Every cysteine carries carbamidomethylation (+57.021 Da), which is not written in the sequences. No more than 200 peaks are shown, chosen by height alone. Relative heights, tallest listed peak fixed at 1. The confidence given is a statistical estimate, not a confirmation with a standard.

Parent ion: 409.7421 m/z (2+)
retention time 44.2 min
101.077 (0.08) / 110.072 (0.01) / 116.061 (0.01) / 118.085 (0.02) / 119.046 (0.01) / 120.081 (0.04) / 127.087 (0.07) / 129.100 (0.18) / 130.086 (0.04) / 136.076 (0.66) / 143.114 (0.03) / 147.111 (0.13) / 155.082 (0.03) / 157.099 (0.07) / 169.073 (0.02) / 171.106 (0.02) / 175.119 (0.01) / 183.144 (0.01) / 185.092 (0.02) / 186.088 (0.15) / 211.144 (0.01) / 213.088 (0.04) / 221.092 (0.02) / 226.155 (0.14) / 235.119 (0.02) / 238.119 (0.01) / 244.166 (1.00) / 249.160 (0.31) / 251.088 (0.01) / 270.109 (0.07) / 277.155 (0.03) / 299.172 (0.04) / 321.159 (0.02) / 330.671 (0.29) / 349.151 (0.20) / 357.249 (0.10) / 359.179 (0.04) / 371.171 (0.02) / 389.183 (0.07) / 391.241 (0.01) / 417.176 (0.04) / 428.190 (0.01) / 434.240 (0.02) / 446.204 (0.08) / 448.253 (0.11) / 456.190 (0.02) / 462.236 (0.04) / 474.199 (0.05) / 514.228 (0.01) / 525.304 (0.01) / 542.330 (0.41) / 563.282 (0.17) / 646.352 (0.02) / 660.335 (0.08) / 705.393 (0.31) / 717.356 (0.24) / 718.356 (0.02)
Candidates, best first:
1) LYGQLPK (98%)
Modified residues: none
Elemental formula: C39H63N9O10
Calculated mass: 817.4698 Da
Precursor mass error: -0.2 ppm
Matched intensity: 67%
Cleavages seen: 5 of 6
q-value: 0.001
Protein match: Glutathione S-transferase P (GSTP1, P09211)
Residues: 49-55
Taxon: Homo sapiens
Stretches of unproven order: G3-Q4
Peak identities: 129.100 [y1-18]; 130.086 [y1-17]; 136.076 [imm(Y)]; 147.111 [y1]; 186.088 [GQ internal]; 211.144 [LP internal]; 221.092 [YG internal]; 226.155 [y2-18]; 244.166 [y2]; 249.160 [a2]; 277.155 [b2]; 299.172 [GQL internal]; 349.151 [YGQ internal]; 357.249 [y3]; 434.240 [a4]; 462.236 [b4]; 525.304 [y5-17]; 542.330 [y5]; 705.393 [y6]

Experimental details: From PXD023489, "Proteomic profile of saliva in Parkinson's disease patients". organism=Homo sapiens. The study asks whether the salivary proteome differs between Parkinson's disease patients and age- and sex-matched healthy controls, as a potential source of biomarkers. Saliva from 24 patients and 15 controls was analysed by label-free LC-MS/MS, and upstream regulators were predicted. Experimental condition: material: saliva. Digestion enzyme: trypsin. Instrument of acquisition: Q Exactive.